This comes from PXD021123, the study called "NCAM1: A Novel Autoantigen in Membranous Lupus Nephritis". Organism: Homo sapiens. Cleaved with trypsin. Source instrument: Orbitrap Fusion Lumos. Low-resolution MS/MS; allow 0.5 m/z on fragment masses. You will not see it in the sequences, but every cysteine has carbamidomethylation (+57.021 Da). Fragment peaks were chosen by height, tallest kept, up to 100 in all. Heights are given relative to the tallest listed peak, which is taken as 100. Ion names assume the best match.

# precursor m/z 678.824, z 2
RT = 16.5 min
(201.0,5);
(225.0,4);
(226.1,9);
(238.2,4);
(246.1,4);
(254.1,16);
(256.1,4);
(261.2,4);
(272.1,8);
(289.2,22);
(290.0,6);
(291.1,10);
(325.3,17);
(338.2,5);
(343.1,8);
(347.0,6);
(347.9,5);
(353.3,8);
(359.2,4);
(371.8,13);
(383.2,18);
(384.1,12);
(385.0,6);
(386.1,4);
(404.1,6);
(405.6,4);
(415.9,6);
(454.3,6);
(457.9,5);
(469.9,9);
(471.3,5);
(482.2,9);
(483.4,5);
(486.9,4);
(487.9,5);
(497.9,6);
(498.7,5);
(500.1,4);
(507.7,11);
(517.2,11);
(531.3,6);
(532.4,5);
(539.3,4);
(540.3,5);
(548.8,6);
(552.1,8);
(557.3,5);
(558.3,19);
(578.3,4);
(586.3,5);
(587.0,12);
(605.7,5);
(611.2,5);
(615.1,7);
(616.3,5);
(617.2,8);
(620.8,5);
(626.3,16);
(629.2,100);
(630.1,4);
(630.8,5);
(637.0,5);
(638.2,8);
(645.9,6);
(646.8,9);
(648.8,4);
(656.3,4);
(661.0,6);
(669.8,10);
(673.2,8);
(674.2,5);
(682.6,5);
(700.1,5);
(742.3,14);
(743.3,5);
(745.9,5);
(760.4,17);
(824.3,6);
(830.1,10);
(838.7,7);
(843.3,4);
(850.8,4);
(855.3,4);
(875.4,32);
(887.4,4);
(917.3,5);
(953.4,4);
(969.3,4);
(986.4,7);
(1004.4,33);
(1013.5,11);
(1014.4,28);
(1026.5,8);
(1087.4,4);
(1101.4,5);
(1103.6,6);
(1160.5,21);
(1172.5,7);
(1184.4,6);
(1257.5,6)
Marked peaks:
* 471.3 = y4
* 558.3 = y5
* 673.2 = y6
* 760.4 = y7
* 875.4 = y8
* 1004.4 = y9
* 552.1 = y10++
* 1160.5 = y11
* 1257.5 = y12
* 629.2 = y12++
* 254.1 = b3
* 353.3 = b4
* 482.2 = b5
* 540.3 = y5-H2O
* 742.3 = y7-H2O
* 371.8 = y7-H2O++
* 986.4 = y9-H2O
* 226.1 = a3
* 669.8 = parent-H2O++
Possible peptides:
* VPGVEN(+0.98)SDSPAQR | 0.99
Modified residues: deamidation on N6
Molecular formula: C55H89N17O23
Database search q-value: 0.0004